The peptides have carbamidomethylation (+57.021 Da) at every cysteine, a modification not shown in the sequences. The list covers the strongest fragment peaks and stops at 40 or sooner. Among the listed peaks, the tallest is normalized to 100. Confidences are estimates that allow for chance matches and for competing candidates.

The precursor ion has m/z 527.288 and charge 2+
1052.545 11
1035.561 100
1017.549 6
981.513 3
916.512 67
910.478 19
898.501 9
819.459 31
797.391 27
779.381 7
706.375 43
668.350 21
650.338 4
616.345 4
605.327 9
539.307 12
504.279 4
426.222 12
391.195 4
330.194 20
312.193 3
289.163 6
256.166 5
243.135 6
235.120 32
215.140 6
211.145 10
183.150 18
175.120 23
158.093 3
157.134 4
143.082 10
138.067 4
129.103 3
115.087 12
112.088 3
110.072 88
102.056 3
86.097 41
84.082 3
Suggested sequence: HPLTTLSER
Reliability: near certain
Chemical formula: C45H76N14O15
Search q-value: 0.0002
Protein: Phenylalanine--tRNA ligase alpha subunit (pheS, A0ABY3ZAG5)
Residues: 124-132
Organism: Streptomyces rimosus
Precursor neutral mass: 1052.561 Da
Ion assignments:
1052.545 11 = ?
1035.561 100 = ?
1017.549 6 = ?
981.513 3 = ?
916.512 67 = y_8
910.478 19 = ?
898.501 9 = y_8-H2O
819.459 31 = y_7
797.391 27 = ?
779.381 7 = ?
706.375 43 = y_6
668.350 21 = ?
650.338 4 = ?
616.345 4 = ?
605.327 9 = y_5
539.307 12 = ?
504.279 4 = y_4
426.222 12 = ?
391.195 4 = y_3
330.194 20 = b_3-H2O
312.193 3 = int PLT
289.163 6 = ?
256.166 5 = ?
243.135 6 = ?
235.120 32 = b_2
215.140 6 = int LT
211.145 10 = int PL
183.150 18 = int PL-CO
175.120 23 = y_1
158.093 3 = y_1-NH3
157.134 4 = ?
143.082 10 = ?
138.067 4 = ?
129.103 3 = ?
115.087 12 = ?
112.088 3 = imm(R-NH3)
110.072 88 = imm(H)
102.056 3 = imm(E)
86.097 41 = imm(L/I)
84.082 3 = ?

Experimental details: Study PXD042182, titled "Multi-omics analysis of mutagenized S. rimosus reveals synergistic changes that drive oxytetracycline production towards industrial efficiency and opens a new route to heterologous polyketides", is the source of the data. The sample derives from Streptomyces rimosus subsp. rimosus. Sample details: material: cells. The peptides result from digestion with trypsin. Which instrument? Q Exactive HF. Fragment peaks have been charge-reduced to 1+ wherever their charge could be determined.